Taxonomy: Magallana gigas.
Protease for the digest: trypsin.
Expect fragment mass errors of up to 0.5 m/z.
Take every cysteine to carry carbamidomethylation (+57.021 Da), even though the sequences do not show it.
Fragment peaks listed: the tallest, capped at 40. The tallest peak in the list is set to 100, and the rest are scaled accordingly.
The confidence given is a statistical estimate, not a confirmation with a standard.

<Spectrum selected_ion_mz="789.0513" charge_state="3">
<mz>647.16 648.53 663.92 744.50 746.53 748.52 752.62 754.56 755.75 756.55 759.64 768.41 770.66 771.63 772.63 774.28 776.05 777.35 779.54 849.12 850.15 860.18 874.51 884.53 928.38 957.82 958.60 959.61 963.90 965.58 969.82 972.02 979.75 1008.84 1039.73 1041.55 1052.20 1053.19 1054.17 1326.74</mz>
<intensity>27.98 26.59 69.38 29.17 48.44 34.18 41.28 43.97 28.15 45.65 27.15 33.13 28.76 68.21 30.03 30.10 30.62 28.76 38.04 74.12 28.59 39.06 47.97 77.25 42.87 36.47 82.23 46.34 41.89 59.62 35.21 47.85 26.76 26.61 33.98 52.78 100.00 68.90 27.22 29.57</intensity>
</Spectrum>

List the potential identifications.
VYGMFAWTNPLHSDVFPDIR [99%]

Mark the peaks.
mz,ion
647.16,y5
746.53,y6 +V
648.53,y11^2+
849.12,y14^2+ +WTN
884.53,y15^2+ +A
957.82,y16^2+ +F
1052.20,y18^2+ +GM
860.18,b15^2+
1039.73,b18^2+ +FPD